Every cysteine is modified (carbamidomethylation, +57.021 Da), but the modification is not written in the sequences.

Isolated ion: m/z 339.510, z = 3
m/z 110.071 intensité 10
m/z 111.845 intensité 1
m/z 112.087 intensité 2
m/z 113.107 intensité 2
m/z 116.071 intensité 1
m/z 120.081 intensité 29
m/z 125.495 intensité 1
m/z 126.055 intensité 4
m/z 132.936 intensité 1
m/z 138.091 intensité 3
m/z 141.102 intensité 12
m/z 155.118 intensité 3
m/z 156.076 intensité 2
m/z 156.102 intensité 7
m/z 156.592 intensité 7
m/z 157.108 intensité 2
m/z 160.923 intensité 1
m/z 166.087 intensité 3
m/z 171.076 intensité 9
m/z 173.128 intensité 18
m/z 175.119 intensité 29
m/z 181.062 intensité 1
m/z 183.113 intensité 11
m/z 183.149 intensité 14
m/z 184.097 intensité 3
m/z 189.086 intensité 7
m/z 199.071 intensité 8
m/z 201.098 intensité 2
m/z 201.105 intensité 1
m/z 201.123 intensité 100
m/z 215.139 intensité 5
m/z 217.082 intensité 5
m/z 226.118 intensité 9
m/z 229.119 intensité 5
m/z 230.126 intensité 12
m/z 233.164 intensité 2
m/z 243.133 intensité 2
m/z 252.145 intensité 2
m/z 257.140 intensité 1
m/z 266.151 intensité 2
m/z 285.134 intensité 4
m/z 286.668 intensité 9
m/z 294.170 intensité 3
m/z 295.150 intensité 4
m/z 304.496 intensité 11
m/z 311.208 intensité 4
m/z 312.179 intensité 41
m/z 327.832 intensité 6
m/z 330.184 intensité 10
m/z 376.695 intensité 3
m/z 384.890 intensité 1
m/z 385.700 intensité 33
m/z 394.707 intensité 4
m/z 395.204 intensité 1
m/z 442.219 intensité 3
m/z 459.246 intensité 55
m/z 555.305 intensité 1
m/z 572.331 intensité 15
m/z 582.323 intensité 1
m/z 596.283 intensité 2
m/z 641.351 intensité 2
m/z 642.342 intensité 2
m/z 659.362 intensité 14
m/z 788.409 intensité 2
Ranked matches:
  DLESLFHR - near certain
Modified residues: none
Monoisotopic mass: 1015.5087 Da
Share of listed intensity explained: 74%
Backbone bonds with an ion: 6 of 7
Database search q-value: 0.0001
Matched peaks: 110.071 -> immonium H | 112.087 -> immonium R-NH3 | 120.081 -> immonium F | 156.592 -> y2++ | 157.108 -> y1-H2O+ | 175.119 -> y1+ | 189.086 -> int(ES-CO) | 199.071 -> int(ES-H2O) | 201.123 -> a2+ | 215.139 -> int(LE-CO) | 217.082 -> int(ES) | 229.119 -> b2+ | 230.126 -> y3++ | 243.133 -> int(LE) | 257.140 -> int(FH-CO) | 285.134 -> int(FH) | 286.668 -> y4++ | 295.150 -> y2-NH3+ | 312.179 -> y2+ | 330.184 -> y5++ | 385.700 -> y6-H2O++ | 394.707 -> y6++ | 442.219 -> y3-NH3+ | 459.246 -> y3+ | 555.305 -> y4-NH3+ | 572.331 -> y4+ | 641.351 -> y5-H2O+ | 642.342 -> y5-NH3+ | 659.362 -> y5+ | 788.409 -> y6+

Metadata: The study covers Homo sapiens and Mus musculus. Cleaved with trypsin. Ions fragmented via HCD.